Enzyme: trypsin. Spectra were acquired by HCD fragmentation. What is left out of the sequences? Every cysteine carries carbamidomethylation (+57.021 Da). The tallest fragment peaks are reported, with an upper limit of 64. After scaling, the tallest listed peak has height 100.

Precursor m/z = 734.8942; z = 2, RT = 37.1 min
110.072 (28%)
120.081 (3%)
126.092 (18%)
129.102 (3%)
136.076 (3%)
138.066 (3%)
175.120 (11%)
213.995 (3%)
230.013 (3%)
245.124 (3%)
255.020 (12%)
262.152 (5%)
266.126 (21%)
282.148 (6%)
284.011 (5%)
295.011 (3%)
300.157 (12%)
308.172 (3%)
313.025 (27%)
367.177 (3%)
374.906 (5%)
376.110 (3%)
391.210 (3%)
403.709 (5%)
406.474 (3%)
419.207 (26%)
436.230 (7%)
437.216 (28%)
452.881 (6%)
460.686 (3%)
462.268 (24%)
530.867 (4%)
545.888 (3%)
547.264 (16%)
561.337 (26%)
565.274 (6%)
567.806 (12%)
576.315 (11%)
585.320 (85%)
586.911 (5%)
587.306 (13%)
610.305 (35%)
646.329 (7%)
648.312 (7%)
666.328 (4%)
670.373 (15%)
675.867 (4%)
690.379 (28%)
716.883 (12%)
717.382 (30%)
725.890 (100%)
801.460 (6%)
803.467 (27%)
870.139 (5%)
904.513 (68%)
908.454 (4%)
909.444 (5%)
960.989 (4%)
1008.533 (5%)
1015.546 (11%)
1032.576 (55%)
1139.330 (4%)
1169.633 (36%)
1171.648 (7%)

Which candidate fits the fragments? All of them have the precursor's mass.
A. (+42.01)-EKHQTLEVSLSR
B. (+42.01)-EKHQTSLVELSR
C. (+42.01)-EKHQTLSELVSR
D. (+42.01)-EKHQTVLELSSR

Which one? A, (+42.01)-EKHQTLEVSLSR.

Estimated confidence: firm
Assigned peaks:
mz,ion
725.890,precursor-H2O++
585.320,y10++
904.513,y8+
1032.576,y9+
1169.633,y10+
110.072,H immonium
437.216,b3+
690.379,y6+
803.467,y7+
561.337,y5+
419.207,b3-H2O+
462.268,y4+
266.126,internal-HQ
547.264,b4-H2O+
300.157,b2+
576.315,y10-H2O++
1015.546,y9-NH3+
175.120,y1+
648.312,b5-H2O+
565.274,b4+
282.148,b2-H2O+
262.152,y2+
908.454,b7+
666.328,b5+
367.177,internal-HQT
245.124,y2-NH3+